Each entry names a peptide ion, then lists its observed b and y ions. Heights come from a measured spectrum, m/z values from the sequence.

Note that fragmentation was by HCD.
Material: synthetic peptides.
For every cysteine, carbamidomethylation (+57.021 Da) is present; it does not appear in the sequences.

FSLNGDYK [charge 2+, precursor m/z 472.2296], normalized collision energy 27
147.113 117 y1
235.108 396 b2
310.176 432 y2
355.179 20 y6²⁺
398.695 9 y7²⁺
425.203 30 y3
462.235 15 b4
482.225 210 y4
596.267 583 y5
634.283 39 b6
709.352 999 y6
796.384 987 y7

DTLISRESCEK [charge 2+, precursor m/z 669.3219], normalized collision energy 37
147.113 760 y1
217.082 625 b2
276.155 225 y2
330.166 287 b3
504.743 310 y8²⁺
561.285 285 y9²⁺
611.808 250 y10²⁺
895.394 999 y7
1008.478 556 y8
1121.562 354 y9

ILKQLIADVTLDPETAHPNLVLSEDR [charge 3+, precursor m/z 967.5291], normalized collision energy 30
175.119 203 y1
227.175 64 b2
290.146 65 y2
355.270 48 b3
483.329 413 b4
506.221 48 y4
596.413 239 b5
619.305 58 y5
676.352 48 y12²⁺
709.497 103 b6
718.373 32 y6
780.534 45 b7
789.400 999 y14²⁺
831.457 53 y7
846.913 162 y15²⁺
903.455 41 y16²⁺
953.979 116 y17²⁺
1003.513 174 y18²⁺
1042.553 794 y9
1061.027 169 y19²⁺
1096.545 210 y20²⁺
1153.087 190 y21²⁺
1179.612 172 y10
1250.649 48 y11
1273.658 58 y23²⁺
1577.792 250 y14